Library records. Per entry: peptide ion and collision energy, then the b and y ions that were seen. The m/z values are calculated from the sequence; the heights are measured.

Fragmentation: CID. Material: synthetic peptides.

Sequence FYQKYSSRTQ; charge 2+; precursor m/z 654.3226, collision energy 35
248.124 2 y2
311.139 13 b2
404.225 6 y3
435.227 3 y7^2
439.198 17 b3
491.257 20 y4
499.257 10 y8^2
530.764 5 b8^2
567.293 11 b4
578.289 53 y5
580.788 22 y9^2
730.356 18 b5
741.353 100 y6
817.388 5 b6
869.448 43 y7
904.420 1 b7
997.506 17 y8
1060.521 4 b8
1161.569 2 b9

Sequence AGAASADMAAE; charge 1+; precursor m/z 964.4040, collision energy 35
358.172 1 b5
429.209 2 b6
536.202 3 y5
544.236 11 b7
607.239 4 y6
675.277 29 b8
694.271 6 y7
746.314 82 b9
765.308 6 y8
817.351 100 b10
836.345 4 y9

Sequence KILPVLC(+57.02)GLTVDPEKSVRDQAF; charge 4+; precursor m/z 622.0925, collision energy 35
332.741 2 b6^2
355.270 4 b3
412.757 4 b7^2
441.267 2 b8^2
497.810 4 b9^2
535.614 2 y14^3
548.333 7 b10^2
551.392 6 b5
554.621 1 y15^3
588.804 3 y10^2
597.868 1 b11^2
607.965 12 y16^3
636.310 3 y5
646.318 9 y11^2
655.381 1 b12^2
664.476 7 b6
695.852 7 y12^2
711.033 7 y19^3
746.376 21 y13^2
748.728 2 y20^3
750.416 6 b20^3
768.429 4 b14^2
774.095 100 b21^3
802.918 4 y14^2
822.410 6 y7
824.506 2 b7
831.428 18 y15^2
832.476 4 b15^2
875.992 2 b16^2
881.528 2 b8
911.444 6 y16^2

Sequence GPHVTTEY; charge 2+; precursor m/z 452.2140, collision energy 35
182.081 55 y1
246.632 1 b5^2
292.140 2 b3
311.124 4 y2
361.677 16 b7^2
391.209 8 b4
412.171 5 y3
423.703 1 y7^2
492.257 6 b5
513.219 5 y4
593.304 12 b6
612.288 2 y5
722.347 100 b7

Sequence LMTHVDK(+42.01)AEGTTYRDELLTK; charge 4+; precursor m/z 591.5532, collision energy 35
245.132 3 b2
434.223 7 b7^2
437.753 2 y7^2
469.742 15 b8^2
474.329 2 y4
475.912 1 y12^3
483.238 1 b4
499.591 3 y13^3
519.285 3 y8^2
534.263 12 b9^2
556.293 5 y14^3
562.774 3 b10^2
569.809 5 y9^2
582.307 29 b5
620.333 7 y10^2
627.658 2 y16^3
648.843 52 y11^2
673.344 3 y17^3
697.334 2 b6
707.027 100 y18^3
713.365 49 y12^2
718.398 1 y6
739.700 4 b19^3
745.353 3 b13^2
748.883 15 y13^2
750.707 28 y19^3
823.404 2 b14^2
833.936 3 y14^2
867.439 4 b7
891.449 1 y15^2
938.476 4 b8
940.984 2 y16^2

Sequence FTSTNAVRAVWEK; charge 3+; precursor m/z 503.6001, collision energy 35
249.123 12 b2
444.259 1 y7^2
462.235 1 y3
474.749 3 b9^2
479.777 2 y8^2
536.799 3 y9^2
587.322 5 y10^2
622.283 9 b6
630.838 100 y11^2
681.362 16 y12^2
681.844 15 b12^2

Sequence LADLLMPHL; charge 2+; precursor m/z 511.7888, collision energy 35
185.128 12 b2
269.161 17 y2
300.155 26 b3
366.214 40 y3
413.239 36 b4
419.728 3 y7^2
446.241 29 b8^2
455.247 9 y8^2
497.254 100 y4
526.324 57 b5
610.338 62 y5
657.364 28 b6
723.422 12 y6
838.449 47 y7
891.476 4 b8
909.486 4 y8

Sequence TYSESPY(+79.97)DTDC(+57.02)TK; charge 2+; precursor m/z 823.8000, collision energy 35
265.118 4 b2
352.150 2 b3
408.191 6 y3
481.193 6 b4
491.665 10 y7^2
523.218 7 y4
540.191 17 y8^2
568.225 19 b5
583.707 16 y9^2
624.266 9 y5
665.278 6 b6
691.745 46 y11^2
739.293 7 y6
773.276 2 y12^2
908.307 6 b7
982.322 6 y7
1023.334 3 b8
1079.375 100 y8
1124.382 2 b9
1166.407 68 y9
1239.409 3 b10
1295.450 4 y10
1382.482 16 y11
1399.440 1 b11

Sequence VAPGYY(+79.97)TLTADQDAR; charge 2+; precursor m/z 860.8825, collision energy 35
489.242 1 y4
604.269 3 y5
675.306 2 y6
731.280 1 b6
776.353 100 y7
811.348 3 y14^2
832.328 3 b7
889.437 1 y8
945.412 2 b8
990.485 1 y9
1046.459 1 b9
1117.497 2 b10
1233.515 2 y10